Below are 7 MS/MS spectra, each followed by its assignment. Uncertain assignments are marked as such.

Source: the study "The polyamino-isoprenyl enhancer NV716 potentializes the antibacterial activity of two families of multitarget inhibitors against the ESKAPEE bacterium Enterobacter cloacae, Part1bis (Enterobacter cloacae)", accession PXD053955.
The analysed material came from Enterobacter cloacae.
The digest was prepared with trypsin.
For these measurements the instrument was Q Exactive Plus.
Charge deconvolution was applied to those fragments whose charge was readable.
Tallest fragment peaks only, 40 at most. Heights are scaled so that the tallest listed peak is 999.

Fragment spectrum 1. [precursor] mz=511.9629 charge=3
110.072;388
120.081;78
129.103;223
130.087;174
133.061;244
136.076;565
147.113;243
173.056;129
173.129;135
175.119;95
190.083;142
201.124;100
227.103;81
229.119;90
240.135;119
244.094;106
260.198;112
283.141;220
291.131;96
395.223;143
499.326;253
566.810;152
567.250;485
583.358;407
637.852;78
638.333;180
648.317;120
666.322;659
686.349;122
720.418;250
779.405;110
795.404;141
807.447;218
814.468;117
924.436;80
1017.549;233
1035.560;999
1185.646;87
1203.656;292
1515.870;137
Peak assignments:
147.113  y1 +K
260.198  y2 +I
499.326  y5 +PAA
814.468  y8 +SLD
583.358  b5
720.418  b6 +H
807.447  b7 +S
1035.560  b9 +LD
566.810  b10^2 +P
1203.656  b11 +A
637.852  b12^2 +A
129.103  y1-H2O
130.087  y1-NH3
395.223  b7-H2O^2
1017.549  b9-H2O
1185.646  b11-H2O
173.129  SL-CO internal
201.124  SL internal
229.119  LD internal
240.135  PAA internal
110.072  imm H
Likeliest peptide: RLLAEHSLDPAAIK
Conf.: 99%
Observed mass: 1532.867 Da

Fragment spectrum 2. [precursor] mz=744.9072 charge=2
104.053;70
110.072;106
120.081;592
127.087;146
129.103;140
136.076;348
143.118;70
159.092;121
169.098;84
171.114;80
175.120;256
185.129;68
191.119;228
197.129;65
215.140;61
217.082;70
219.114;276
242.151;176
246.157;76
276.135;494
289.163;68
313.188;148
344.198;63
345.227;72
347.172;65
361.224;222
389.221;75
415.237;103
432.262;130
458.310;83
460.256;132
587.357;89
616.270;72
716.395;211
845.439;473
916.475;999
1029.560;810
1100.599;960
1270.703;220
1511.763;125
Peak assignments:
175.120  y1 +R
246.157  y2 +A
345.227  y3 +V
458.310  y4 +L
587.357  y5 +E
716.395  y6 +E
845.439  y7 +E
916.475  y8 +A
1029.560  y9 +L
1100.599  y10 +A
1270.703  y12 +GL
219.114  b2 +FA
276.135  b3 +G
389.221  b4 +L
460.256  b5 +A
191.119  a2
361.224  a4
432.262  a5
143.118  GL-CO internal
171.114  GL internal
185.129  LA internal
242.151  AGL internal
313.188  AGLA internal
120.081  imm F
Likeliest peptide: FAGLALAEEELVAR
Conf.: 99%
Observed mass: 1487.800 Da

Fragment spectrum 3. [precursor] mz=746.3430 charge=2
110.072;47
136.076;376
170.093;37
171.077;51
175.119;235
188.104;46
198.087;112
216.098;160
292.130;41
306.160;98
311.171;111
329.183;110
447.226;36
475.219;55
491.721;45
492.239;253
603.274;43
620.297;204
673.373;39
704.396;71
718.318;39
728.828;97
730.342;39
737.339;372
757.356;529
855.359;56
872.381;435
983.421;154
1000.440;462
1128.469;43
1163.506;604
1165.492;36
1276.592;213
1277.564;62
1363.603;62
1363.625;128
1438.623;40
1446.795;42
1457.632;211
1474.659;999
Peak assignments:
175.119  y1 +R
306.160  y2 +M
757.356  y5 +HQW
1163.506  y8 +YQD
1276.592  y9 +L
1363.625  y10 +S
216.098  b2 +QS
329.183  b3 +L
1000.440  b8
198.087  b2-H2O
311.171  b3-H2O
475.219  b4-NH3
603.274  b5-NH3
855.359  b7-NH3
983.421  b8-NH3
491.721  b8-H2O^2
188.104  a2
737.339  precursor-H2O^2
292.130  YQ internal
110.072  imm H
136.076  imm Y
Likeliest peptide: QSLYQDHQWMR
Conf.: 99%
Observed mass: 1490.671 Da

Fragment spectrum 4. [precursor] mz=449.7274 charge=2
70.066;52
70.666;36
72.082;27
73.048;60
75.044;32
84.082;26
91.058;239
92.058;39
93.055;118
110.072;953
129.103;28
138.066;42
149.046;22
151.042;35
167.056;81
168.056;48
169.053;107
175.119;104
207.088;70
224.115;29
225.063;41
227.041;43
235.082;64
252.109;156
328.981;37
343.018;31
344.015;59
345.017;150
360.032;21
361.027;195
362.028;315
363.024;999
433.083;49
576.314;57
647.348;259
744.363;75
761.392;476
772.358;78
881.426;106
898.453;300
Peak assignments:
175.119  y1 +R
576.314  y5
647.348  y6 +A
761.392  y7 +N
252.109  b2 +HN
744.363  y7-NH3
235.082  b2-NH3
224.115  a2
898.453  precursor
110.072  imm H
Likeliest peptide: HNASNSLR
Conf.: 98%
Observed mass: 897.440 Da

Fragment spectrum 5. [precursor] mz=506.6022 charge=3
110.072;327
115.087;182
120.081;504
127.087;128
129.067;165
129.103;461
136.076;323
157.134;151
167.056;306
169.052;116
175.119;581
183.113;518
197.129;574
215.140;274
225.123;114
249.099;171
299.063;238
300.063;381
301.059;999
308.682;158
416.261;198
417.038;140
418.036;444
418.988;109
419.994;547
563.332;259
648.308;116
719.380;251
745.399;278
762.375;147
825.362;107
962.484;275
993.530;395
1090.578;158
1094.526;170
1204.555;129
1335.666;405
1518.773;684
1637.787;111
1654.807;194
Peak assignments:
175.119  y1 +R
416.261  y4 +AVA
563.332  y5 +F
825.362  b8-NH3
110.072  imm H
120.081  imm F
Likeliest peptide: QAPHHEAAIFAVAR
Conf.: 60%
Next best: another sequence or form, probability 40%
Observed mass: 1516.785 Da

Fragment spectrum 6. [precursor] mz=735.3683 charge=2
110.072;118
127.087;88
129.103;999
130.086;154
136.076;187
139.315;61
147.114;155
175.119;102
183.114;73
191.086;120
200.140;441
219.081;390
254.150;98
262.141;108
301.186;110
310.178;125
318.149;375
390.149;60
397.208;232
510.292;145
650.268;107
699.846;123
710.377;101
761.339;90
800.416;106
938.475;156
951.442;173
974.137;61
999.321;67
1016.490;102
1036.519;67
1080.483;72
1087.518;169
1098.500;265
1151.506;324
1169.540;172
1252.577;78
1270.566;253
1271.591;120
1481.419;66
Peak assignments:
147.114  y1 +K
310.178  y2 +Y
397.208  y3 +S
510.292  y4 +I
710.377  y6 +AE
938.475  y8 +EV
1098.500  y9 +C(+57.02)
1169.540  y10 +A
699.846  y12^2 +KT
200.140  b2 +AK
301.186  b3 +T
129.103  y1-H2O
130.086  y1-NH3
1080.483  y9-H2O
1252.577  y11-H2O
183.114  b2-NH3
136.076  imm Y
Likeliest peptide: AKTAC(+57.02)EVAEISYK
Conf.: 99%
From protein: Catabolite activator protein (crp, A0A094XFJ0)
Observed mass: 1468.722 Da

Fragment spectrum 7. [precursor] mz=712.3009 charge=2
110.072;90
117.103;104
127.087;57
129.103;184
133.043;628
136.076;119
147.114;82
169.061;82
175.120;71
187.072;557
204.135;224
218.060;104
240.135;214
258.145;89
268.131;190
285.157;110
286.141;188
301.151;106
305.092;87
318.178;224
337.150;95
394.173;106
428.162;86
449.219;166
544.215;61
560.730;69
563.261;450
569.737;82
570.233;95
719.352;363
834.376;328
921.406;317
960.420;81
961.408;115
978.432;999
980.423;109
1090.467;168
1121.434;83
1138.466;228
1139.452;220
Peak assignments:
147.114  y1 +K
204.135  y2 +G
318.178  y3 +N
449.219  y4 +M
563.261  y5 +N
719.352  y7 +GV
834.376  y8 +D
921.406  y9 +S
978.432  y10 +G
1138.466  y11 +C(+57.02)
569.737  y11^2
187.072  b2 +EG
286.141  b3 +V
129.103  y1-H2O
301.151  y3-NH3
960.420  y10-H2O
961.408  y10-NH3
1121.434  y11-NH3
560.730  y11-H2O^2
169.061  b2-H2O
268.131  b3-H2O
428.162  b4-H2O
258.145  a3
218.060  C(+57.02)G internal
305.092  C(+57.02)GS internal
133.043  imm C(cam)
Likeliest peptide: EGVC(+57.02)GSDGVNMNGK
Conf.: 99%
From protein: Succinate dehydrogenase iron-sulfur subunit (sdhB, A0A7H8UKA4)
Observed mass: 1422.587 Da